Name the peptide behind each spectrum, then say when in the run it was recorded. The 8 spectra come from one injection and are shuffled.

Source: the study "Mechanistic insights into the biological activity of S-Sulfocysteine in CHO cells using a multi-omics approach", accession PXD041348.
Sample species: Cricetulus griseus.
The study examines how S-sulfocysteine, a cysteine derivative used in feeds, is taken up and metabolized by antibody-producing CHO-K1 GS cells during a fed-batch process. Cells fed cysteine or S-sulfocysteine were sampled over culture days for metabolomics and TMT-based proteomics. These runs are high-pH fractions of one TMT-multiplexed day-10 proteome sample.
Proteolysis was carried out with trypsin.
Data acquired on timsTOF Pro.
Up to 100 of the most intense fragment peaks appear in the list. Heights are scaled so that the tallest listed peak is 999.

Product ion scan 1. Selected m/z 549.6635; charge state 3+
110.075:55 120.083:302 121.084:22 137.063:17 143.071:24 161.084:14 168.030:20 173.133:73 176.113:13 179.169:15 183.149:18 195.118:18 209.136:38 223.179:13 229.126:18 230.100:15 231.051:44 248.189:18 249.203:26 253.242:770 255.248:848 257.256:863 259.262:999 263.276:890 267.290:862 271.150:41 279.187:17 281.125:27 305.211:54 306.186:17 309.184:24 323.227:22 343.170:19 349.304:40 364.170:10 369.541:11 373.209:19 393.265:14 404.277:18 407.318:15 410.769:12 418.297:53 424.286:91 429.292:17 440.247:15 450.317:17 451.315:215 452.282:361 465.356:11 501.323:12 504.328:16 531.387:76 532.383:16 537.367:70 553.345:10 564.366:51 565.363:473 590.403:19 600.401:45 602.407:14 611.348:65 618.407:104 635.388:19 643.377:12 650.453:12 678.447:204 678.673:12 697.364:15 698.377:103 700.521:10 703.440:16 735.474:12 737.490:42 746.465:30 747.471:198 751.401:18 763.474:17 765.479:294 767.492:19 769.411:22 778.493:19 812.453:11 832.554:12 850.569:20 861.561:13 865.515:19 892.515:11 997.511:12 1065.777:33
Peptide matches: {"(tmtpro)-FILSLASC(cam)K(tmtpro)": "firm"}
Fragment assignments: 451.315 [y1]; 611.348 [y2]; 698.377 [y3]; 769.411 [y4]; 452.282 [b1]; 565.363 [b2]; 678.447 [b3]; 765.479 [b4]; 751.401 [y4-H2O]; 747.471 [b4-H2O]; 424.286 [a1]; 537.367 [a2]; 650.453 [a3]; 305.211 [tag ion]
RT: 138.4 min

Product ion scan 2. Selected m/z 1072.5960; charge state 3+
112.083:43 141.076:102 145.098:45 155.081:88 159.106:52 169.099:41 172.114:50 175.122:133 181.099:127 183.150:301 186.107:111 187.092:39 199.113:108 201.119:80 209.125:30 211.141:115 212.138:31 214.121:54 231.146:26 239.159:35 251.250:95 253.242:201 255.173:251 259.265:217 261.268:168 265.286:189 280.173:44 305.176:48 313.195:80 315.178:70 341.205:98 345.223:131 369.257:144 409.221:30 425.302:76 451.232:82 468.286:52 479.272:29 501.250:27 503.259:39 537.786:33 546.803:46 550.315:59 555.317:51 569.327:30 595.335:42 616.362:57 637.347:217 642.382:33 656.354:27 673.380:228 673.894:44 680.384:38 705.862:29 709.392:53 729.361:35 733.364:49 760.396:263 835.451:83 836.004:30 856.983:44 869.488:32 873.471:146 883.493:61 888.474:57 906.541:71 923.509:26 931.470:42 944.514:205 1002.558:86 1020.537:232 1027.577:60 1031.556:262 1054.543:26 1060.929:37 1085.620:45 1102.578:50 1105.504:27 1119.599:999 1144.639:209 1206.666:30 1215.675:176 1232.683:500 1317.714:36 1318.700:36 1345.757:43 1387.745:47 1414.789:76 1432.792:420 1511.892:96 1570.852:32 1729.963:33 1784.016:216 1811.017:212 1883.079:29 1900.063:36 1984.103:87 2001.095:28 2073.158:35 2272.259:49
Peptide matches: {"(tmtpro)-SSASPTANVLLSPLSVATALSALSLGAEQR": "firm"}
Fragment assignments: 175.122 [y1]; 503.259 [y4]; 760.396 [y7]; 873.471 [y8]; 944.514 [y9]; 1031.556 [y10]; 1144.639 [y11]; 1215.675 [y12]; 1387.745 [y14]; 1784.016 [y18]; 1984.103 [y20]; 479.272 [b2]; 550.315 [b3]; 637.347 [b4]; 835.451 [b6]; 1020.537 [b8]; 1119.599 [b9]; 1232.683 [b10]; 1345.757 [b11]; 1432.792 [b12]; 1729.963 [b15]; 1900.063 [b17]; 2001.095 [b18]; 2272.259 [b21]; 883.493 [y18-H2O(2+)]; 888.474 [b7-H2O]; 1102.578 [b9-NH3]; 1414.789 [b12-H2O]; 1811.017 [b16-H2O]; 1883.079 [b17-NH3]; 569.327 [int PLSVAT]
RT: 175.6 min

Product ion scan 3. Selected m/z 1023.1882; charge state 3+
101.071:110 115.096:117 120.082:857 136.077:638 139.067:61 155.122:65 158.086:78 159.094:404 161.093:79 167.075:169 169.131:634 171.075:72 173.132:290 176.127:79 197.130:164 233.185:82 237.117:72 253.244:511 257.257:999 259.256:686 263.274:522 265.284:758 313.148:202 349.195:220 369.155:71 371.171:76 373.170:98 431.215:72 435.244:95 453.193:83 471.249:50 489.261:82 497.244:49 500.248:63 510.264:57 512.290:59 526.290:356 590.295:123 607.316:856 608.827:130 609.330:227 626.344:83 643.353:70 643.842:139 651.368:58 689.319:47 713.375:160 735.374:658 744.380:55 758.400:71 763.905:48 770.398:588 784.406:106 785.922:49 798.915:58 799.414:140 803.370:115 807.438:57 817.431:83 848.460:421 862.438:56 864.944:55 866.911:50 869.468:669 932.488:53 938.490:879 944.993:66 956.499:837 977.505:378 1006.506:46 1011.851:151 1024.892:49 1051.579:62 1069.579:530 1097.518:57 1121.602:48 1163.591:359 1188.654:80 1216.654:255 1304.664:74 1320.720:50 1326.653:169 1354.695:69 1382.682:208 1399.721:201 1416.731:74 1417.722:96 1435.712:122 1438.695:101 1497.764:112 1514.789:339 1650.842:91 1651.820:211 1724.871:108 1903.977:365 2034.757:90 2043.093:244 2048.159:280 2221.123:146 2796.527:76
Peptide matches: {"(tmtpro)-ASYSGVSLFSNPVQYWEIQPSTFR": "firm"}
Fragment assignments: 510.264 [y4]; 607.316 [y5]; 735.374 [y6]; 848.460 [y7]; 977.505 [y8]; 489.261 [y8(2+)]; 1163.591 [y9]; 1326.653 [y10]; 1650.842 [y13]; 626.344 [b3]; 713.375 [b4]; 770.398 [b5]; 869.468 [b6]; 956.499 [b7]; 1069.579 [b8]; 1216.654 [b9]; 1417.722 [b11]; 1514.789 [b12]; 590.295 [y5-NH3]; 938.490 [b7-H2O]; 1051.579 [b8-H2O]; 1399.721 [b11-H2O]; 1497.764 [b12-NH3]; 1724.871 [b14-NH3]; 1188.654 [a9]; 197.130 [int PV]; 313.148 [int QPS]; 803.370 [int PVQYWE]; 101.071 [Imm-Q]; 120.082 [Imm-F]; 136.077 [Imm-Y]; 159.094 [Imm-W]
RT: 168.2 min

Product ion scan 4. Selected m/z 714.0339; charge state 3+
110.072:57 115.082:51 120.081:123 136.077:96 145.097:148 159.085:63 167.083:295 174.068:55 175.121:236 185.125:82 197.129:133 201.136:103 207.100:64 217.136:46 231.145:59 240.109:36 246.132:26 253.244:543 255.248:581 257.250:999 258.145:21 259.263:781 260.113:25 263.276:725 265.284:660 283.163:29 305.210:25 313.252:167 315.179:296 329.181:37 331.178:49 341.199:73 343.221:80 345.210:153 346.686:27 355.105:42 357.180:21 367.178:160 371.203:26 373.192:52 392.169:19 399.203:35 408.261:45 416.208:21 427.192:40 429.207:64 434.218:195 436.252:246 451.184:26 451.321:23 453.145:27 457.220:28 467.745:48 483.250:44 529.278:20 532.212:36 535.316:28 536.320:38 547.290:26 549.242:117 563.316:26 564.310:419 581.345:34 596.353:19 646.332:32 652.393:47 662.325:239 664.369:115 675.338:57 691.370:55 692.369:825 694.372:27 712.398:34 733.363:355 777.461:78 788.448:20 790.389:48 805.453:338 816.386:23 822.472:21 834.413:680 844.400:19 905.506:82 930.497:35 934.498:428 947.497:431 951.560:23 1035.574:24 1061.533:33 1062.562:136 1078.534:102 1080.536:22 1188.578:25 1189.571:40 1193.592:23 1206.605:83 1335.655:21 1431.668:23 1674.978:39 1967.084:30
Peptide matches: {"(tmtpro)-MQQLEQMLTALDQMR": "firm"}
Fragment assignments: 175.121 [y1]; 434.218 [y3]; 549.242 [y4]; 662.325 [y5]; 733.363 [y6]; 834.413 [y7]; 947.497 [y8]; 1078.534 [y9]; 1206.605 [y10]; 1335.655 [y11]; 436.252 [b1]; 564.310 [b2]; 692.369 [b3]; 805.453 [b4]; 934.498 [b5]; 1062.562 [b6]; 1193.592 [b7]; 416.208 [y3-H2O]; 532.212 [y4-NH3]; 1188.578 [y10-H2O]; 1189.571 [y10-NH3]; 844.400 [y14-NH3(2+)]; 547.290 [b2-NH3]; 675.338 [b3-NH3]; 408.261 [a1]; 536.320 [a2]; 664.369 [a3]; 777.461 [a4]; 373.192 [int QML]
RT: 171.8 min

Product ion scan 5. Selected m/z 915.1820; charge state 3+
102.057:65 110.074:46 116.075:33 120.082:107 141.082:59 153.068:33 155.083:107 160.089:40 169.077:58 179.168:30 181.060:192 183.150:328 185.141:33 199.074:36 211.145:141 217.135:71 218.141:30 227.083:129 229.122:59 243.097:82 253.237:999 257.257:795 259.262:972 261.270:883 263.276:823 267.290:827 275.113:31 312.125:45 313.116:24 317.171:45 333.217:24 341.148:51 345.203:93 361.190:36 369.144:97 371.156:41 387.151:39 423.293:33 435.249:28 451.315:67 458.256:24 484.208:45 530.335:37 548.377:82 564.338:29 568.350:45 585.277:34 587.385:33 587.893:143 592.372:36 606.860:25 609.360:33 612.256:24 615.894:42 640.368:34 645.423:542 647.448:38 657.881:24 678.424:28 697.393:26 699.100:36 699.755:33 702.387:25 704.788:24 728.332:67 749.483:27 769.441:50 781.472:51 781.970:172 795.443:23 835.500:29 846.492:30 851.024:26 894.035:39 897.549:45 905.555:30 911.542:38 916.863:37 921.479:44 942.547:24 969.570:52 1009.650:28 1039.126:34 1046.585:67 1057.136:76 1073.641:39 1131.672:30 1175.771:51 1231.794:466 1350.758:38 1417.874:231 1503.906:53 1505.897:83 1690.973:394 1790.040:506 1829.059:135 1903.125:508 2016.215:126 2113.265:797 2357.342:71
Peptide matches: {"(ac)-AESGPFPLLVEGSWGPK(tmtpro)PPK(tmtpro)": "firm"}
Fragment assignments: 451.315 [y1]; 548.377 [y2]; 645.423 [y3]; 587.893 [y5(2+)]; 1231.794 [y6]; 1417.874 [y7]; 781.472 [y9(2+)]; 1690.973 [y10]; 1790.040 [y11]; 1903.125 [y12]; 2016.215 [y13]; 2113.265 [y14]; 1057.136 [y14(2+)]; 243.097 [b2]; 387.151 [b4]; 484.208 [b5]; 728.332 [b7]; 369.144 [b4-H2O]; 371.156 [int ESGP]; 423.293 [int PLLV]; 568.350 [int PFPLL]; 587.385 [int GPK(tmtpro)]; 609.360 [int PLLVEG]; 120.082 [Imm-F]
RT: 159.5 min

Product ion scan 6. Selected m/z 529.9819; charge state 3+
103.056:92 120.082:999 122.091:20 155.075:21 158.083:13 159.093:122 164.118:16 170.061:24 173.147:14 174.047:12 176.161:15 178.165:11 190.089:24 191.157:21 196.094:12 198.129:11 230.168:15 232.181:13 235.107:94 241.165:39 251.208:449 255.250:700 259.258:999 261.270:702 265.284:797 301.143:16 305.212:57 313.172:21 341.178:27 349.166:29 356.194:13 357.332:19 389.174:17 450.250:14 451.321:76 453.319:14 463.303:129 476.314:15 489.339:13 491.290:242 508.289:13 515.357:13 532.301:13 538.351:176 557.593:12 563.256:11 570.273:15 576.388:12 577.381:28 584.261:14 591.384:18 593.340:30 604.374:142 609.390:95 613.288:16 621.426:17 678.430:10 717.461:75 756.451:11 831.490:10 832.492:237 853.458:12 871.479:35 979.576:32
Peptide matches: {"(tmtpro)-WLLDFASK(tmtpro)": "firm"}
Fragment assignments: 451.321 [y1]; 538.351 [y2]; 609.390 [y3]; 756.451 [y4]; 871.479 [y5]; 491.290 [b1]; 604.374 [b2]; 717.461 [b3]; 832.492 [b4]; 979.576 [b5]; 591.384 [y3-H2O]; 853.458 [y5-H2O]; 463.303 [a1]; 576.388 [a2]; 120.082 [Imm-F]; 159.093 [Imm-W]; 305.212 [tag ion]
RT: 153.7 min

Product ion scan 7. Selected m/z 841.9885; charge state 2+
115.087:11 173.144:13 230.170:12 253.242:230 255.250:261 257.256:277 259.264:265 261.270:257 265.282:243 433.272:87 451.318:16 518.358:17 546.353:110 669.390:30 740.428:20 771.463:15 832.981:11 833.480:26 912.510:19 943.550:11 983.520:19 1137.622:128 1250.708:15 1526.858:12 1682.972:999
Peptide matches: {"(tmtpro)-QIPQATASMK(tmtpro)": "firm"}
Fragment assignments: 451.318 [y1]; 669.390 [y3]; 740.428 [y4]; 912.510 [y6]; 1137.622 [y8]; 1250.708 [y9]; 433.272 [b1]; 546.353 [b2]; 771.463 [b4]; 943.550 [b6]; 518.358 [a2]; 832.981 [p-H2O(2+)]; 833.480 [p-NH3(2+)]; 1682.972 [p]
RT: 83.5 min

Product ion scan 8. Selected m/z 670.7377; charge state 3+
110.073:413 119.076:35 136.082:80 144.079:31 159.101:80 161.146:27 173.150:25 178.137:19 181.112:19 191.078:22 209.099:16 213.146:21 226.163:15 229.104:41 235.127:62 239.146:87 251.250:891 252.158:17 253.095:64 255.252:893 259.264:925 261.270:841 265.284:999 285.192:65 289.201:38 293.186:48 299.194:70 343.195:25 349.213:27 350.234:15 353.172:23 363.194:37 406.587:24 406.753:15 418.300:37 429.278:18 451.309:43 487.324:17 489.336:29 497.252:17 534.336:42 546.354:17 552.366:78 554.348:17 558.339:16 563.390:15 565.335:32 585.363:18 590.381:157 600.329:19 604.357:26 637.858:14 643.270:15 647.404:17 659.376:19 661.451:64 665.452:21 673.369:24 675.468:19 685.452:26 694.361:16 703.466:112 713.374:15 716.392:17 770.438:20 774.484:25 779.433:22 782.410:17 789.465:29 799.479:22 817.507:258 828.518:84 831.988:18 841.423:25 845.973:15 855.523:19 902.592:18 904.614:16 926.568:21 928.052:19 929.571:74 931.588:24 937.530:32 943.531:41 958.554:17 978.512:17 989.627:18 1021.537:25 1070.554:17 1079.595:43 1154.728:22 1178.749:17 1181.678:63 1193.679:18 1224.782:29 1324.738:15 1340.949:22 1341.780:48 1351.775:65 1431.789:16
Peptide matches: {"(tmtpro)-LATLNIHDYLTK(tmtpro)": "firm"}
Fragment assignments: 226.163 [y1(2+)]; 552.366 [y2]; 665.452 [y3]; 828.518 [y4]; 943.531 [y5]; 1193.679 [y7]; 418.300 [b1]; 489.336 [b2]; 590.381 [b3]; 703.466 [b4]; 817.507 [b5]; 534.336 [b7(2+)]; 673.369 [b9(2+)]; 685.452 [b4-H2O]; 675.468 [a4]; 110.073 [Imm-H]
RT: 127.5 min